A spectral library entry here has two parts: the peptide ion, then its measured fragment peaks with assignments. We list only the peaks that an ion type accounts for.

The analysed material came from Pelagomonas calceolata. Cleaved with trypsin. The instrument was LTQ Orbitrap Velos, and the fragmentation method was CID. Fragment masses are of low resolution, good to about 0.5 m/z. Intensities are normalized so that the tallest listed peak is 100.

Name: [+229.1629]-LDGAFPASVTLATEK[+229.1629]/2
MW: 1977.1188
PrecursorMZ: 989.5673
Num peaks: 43
343.31 7 b1
376.13 19 y1
458.19 47 b2
459.13 8 b2+i
505.23 12 y2
515.22 21 b3
516.17 5 b3+i
558.28 21 a4
586.28 55 b4
587.29 12 b4+i
606.32 17 y3
677.42 20 y4
705.39 36 a5
732.47 6 y12^2
733.38 73 b5
734.38 16 b5+i
790.44 16 y5
891.56 28 y6
892.55 9 y6+i
901.52 10 b7
1069.60 8 b9-18
1077.71 17 y8
1078.67 8 y8+i
1087.63 10 b9
1148.76 8 y9
1170.58 5 b10-18
1188.69 7 b10
1189.62 6 b10+i
1227.79 6 y10-18
1245.73 100 y10
1246.77 55 y10+i
1283.77 5 b11-18
1301.72 8 b11
1372.77 7 b12
1373.85 6 b12+i
1392.79 22 y11
1393.83 14 y11+i
1520.89 30 y13
1521.91 21 y13+i
1602.86 6 b14
1603.91 6 b14+i
1635.90 9 y14
1636.82 6 y14+i
Assignment confidence: 0.99

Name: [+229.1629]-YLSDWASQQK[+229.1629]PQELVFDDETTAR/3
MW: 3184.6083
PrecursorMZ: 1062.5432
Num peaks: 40
393.11 22 b1
448.22 11 y4
506.23 20 b2
559.35 14 y5-18
577.29 50 y5
578.38 21 y5+i
692.31 65 y6
693.29 11 y6+i
708.35 100 b4
709.37 27 b4+i
807.31 12 y7
833.52 75 b10^2
894.38 17 b5 or y21^3
939.76 32 y14^2
945.86 12 b12^2
954.46 27 y8
955.45 12 y8+i
965.61 14 b6
966.51 11 b6+i
1010.96 68 b13^2
1067.99 14 y16^2
1111.02 13 y17^2
1116.73 26 b15^2
1146.64 17 y18^2
1166.58 22 y10
1167.54 18 y10+i
1180.61 10 b8
1181.74 10 b8+i
1247.93 72 b17^2
1295.69 13 y11
1297.50 22 y20^2
1305.44 59 b18^2
1308.69 19 b9
1309.77 10 b9+i
1341.14 43 y21^2
1397.49 20 y22^2
1506.10 12 b22^2
1520.69 78 y13
1521.63 58 y13+i
1665.82 14 b10
Assignment confidence: 0.99

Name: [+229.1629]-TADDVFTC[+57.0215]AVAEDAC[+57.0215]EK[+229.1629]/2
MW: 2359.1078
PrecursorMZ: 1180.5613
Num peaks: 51
376.20 11 y1
505.35 7 y2
517.24 43 b3
518.34 9 b3+i
632.28 100 b4
633.29 23 b4+i
665.30 14 y3
731.37 38 b5
732.32 10 b5+i
736.38 78 y4
737.38 22 y4+i
850.47 8 a6
851.40 27 y5
852.36 12 y5+i
878.41 23 b6
879.43 10 b6+i
961.47 10 b7-18
962.44 10 y6-18 or b7-17
979.43 11 b7
980.44 26 y6
981.56 10 y6+i
1051.52 66 y7
1052.52 28 y7+i
1121.45 6 b8-18
1139.54 12 b8
1140.56 8 b8+i
1150.53 22 y8
1151.69 9 y8+i
1210.63 23 b9
1211.72 12 b9+i
1221.54 17 y9
1222.57 8 y9+i
1309.62 42 b10
1310.56 22 b10+i
1380.56 15 b11
1381.63 30 y10
1382.62 17 y10+i
1482.66 28 y11
1483.83 19 y11+i
1509.71 13 b12
1510.64 8 b12+i
1624.65 40 b13
1625.73 37 b13+i
1629.82 28 y12
1630.79 12 y12+i
1695.80 7 b14
1728.76 38 y13
1729.78 27 y13+i
1843.71 27 y14
1844.76 25 y14+i
1984.72 6 b16
Assignment confidence: 0.99